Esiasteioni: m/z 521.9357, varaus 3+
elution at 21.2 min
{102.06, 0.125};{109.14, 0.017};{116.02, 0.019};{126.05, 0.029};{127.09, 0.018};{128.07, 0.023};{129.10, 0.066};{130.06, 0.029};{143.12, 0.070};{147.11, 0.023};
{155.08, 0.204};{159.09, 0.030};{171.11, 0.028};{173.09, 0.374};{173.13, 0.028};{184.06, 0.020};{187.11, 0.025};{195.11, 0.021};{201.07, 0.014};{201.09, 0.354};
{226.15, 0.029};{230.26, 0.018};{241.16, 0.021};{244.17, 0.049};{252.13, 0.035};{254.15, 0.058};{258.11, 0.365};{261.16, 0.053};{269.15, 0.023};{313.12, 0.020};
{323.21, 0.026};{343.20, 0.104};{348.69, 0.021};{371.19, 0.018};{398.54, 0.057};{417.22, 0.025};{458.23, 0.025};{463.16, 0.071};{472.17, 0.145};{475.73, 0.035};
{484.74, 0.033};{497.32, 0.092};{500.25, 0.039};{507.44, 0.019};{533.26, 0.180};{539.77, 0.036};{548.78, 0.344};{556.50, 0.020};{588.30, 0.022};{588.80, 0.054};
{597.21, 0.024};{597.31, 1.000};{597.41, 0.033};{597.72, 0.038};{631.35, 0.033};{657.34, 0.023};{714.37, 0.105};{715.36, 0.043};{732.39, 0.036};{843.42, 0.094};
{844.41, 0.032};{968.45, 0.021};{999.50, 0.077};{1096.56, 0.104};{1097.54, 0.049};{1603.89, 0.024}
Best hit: AEGLPPGVEGC[Carbamidomethyl]PRPK
ID confidence: very strong, 99%
PTMs: carbamidomethylation on C11; Formula: C67H110N20O21S; Theoretical neutral mass: 1562.7875 Da; Error: -1.4 ppm; Bonds covered: 11 of 14; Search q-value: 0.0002; Protein: Complement component C6 (CO6, C0H9G0); Location: 638-652; Taxon: Salmo salar; Neutral mass: 1562.785 Da; Residues the ladder does not order: A1-E2, G7-V8, P12-R13
What each peak is:
102.06  imm(E)
127.09  int PG-CO
129.10  y1-H2O
143.12  int GL-CO
147.11  y1
155.08  int PG
171.11  int GL
173.09  a2
195.11  int PP
201.09  b2
226.15  y2-H2O
244.17  y2
252.13  int PPG
254.15  int PGV
258.11  b3
343.20  a4
371.19  b4
497.32  y4
500.25  y9^2
539.77  y10-H2O^2
548.78  y10^2
588.30  y11-H2O^2
588.80  y11-NH3^2
597.31  y11^2
657.34  y5
714.37  y6
843.42  y7
999.50  y9
1096.56  y10

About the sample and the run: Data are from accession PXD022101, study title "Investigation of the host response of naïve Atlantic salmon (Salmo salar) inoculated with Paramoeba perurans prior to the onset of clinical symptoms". This sample is of Salmo salar origin. The sample: material: blood serum. Cleavage enzyme: trypsin. Instrument used: Q Exactive. Fragmentation used: HCD.